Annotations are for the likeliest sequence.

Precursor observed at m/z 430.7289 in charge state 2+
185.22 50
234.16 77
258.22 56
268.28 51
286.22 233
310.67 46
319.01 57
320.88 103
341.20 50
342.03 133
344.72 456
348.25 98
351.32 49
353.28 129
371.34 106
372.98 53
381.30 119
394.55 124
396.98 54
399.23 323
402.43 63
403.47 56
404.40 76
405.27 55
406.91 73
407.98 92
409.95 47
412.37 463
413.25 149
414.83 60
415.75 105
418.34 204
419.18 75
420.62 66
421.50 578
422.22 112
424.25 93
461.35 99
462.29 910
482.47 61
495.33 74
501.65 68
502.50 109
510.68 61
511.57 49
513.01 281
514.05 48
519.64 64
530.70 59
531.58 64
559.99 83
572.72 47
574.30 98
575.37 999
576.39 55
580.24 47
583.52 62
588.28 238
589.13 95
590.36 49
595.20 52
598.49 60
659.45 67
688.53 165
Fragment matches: y1 +R[Label:13C(6)15N(4)] at 185.22 | y2 +Y at 348.25 | y3 +N at 462.29 | y4 +I at 575.37 | y5 +I at 688.53 | y5++ at 344.72 | b3 +GDI at 286.22 | b4 +I at 399.23 | b3-H2O at 268.28 | b4-H2O at 381.30 | b5-H2O at 495.33 | a3 at 258.22 | prec-H2O++ at 421.50 | y4 13C at 576.39
Candidates, best first:
- GDIINYR[Label:13C(6)15N(4)] 0.99
Modified residues: a heavy SILAC label on R7 | Molecular formula: C31[13C]6H59N7[15N]4O12 | Monoisotopic mass: 859.4427 Da | Intensity explained: 47% | Bond coverage: 5 of 6 | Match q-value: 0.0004 | Source protein: Cmp binding factor 1 (NWMN_1734, A0A0H3KHB0)

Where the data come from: Sampled organism(s): Staphylococcus aureus subsp. aureus str. Newman. Proteolytic enzyme: trypsin. The fragmentation method was CID. Fragments were measured at unit resolution, so match them within 0.5 m/z.